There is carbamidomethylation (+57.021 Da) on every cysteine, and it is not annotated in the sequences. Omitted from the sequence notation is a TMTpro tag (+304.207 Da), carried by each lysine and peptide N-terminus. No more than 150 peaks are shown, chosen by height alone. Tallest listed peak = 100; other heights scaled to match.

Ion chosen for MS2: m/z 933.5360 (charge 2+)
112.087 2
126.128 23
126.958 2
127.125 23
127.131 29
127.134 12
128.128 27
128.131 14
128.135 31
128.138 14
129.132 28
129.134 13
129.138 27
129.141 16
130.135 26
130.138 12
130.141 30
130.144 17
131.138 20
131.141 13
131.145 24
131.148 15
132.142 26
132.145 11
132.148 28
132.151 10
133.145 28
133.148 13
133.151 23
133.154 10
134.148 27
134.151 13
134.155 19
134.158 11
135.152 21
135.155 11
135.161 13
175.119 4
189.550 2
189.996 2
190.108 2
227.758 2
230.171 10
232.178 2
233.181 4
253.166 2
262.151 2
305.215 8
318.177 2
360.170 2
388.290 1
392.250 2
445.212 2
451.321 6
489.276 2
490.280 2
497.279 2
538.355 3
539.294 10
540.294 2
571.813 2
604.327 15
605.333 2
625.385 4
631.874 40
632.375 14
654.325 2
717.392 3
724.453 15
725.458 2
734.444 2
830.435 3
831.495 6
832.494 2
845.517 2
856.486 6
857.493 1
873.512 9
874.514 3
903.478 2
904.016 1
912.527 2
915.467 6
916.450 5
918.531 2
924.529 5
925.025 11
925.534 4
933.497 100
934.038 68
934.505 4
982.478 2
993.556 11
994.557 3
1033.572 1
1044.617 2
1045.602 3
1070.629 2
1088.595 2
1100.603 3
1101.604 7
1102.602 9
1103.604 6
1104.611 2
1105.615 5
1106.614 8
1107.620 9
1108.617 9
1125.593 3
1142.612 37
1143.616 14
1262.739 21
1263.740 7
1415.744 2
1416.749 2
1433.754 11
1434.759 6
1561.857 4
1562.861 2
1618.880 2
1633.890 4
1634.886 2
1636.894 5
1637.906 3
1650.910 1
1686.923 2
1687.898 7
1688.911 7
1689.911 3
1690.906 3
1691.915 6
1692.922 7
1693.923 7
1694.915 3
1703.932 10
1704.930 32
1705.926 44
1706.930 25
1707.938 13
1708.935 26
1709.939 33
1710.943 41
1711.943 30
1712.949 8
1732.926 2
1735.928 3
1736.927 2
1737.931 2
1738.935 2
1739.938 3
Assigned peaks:
* 451.321 = y1 +K
* 538.355 = y2 +S
* 625.385 = y3 +S
* 724.453 = y4 +V
* 993.556 = y7 +PGD
* 497.279 = y7++
* 1262.739 = y9 +LR
* 631.874 = y9++
* 604.327 = b3 +PSD
* 873.512 = b5 +LR
* 1142.612 = b8 +PGD
* 571.813 = b8++
* 1415.744 = b11 +VSS
* 856.486 = b5-NH3
* 1125.593 = b8-NH3
* 845.517 = a5
* 924.529 = precursor-H2O++
* 925.025 = precursor-NH3++
* 112.087 = Imm-R-NH3
* 305.215 = cleaved tag
* 126.128 = reporter
* 127.125 = reporter
* 127.131 = reporter
* 127.134 = reporter
* 128.128 = reporter
* 128.131 = reporter
* 128.135 = reporter
* 128.138 = reporter
* 129.132 = reporter
* 129.134 = reporter
* 129.138 = reporter
* 129.141 = reporter
* 130.135 = reporter
* 130.138 = reporter
* 130.141 = reporter
* 130.144 = reporter
* 131.138 = reporter
* 131.141 = reporter
* 131.145 = reporter
* 131.148 = reporter
* 132.142 = reporter
* 132.145 = reporter
* 132.148 = reporter
* 132.151 = reporter
* 133.145 = reporter
* 133.148 = reporter
* 133.151 = reporter
* 133.154 = reporter
* 134.148 = reporter
* 134.151 = reporter
* 134.155 = reporter
* 134.158 = reporter
* 135.152 = reporter
* 135.155 = reporter
* 135.161 = reporter
* 605.333 = b3 iso1
* 632.375 = y9++ iso1
* 725.458 = y4 iso1
* 857.493 = b5-NH3 iso1
* 874.514 = b5 iso1
* 925.534 = precursor-NH3++ iso1
* 994.557 = y7 iso1
* 1143.616 = b8 iso1
* 1263.740 = y9 iso1
* 1416.749 = b11 iso1
Interpretation: PSDLRPGDVSSK (99%)
Modified residues: only the fixed ones
Formula: C68[13C]14H138N18[15N]4O26
Calculated monoisotopic mass: 1865.0504 Da
Precursor error: +3.8 ppm
Matched intensity: 57%
Bond coverage: 6 of 11
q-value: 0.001
Species: Homo sapiens
Observed mass: 1865.057 Da
Order not fixed by the main ion series: P1-D3, L4-R5, P6-D8

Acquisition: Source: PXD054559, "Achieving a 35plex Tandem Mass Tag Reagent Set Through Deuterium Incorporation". Sample species: Homo sapiens. Recorded for this sample: material: cells. Cleavage enzyme: trypsin. How were the ions fragmented? By HCD.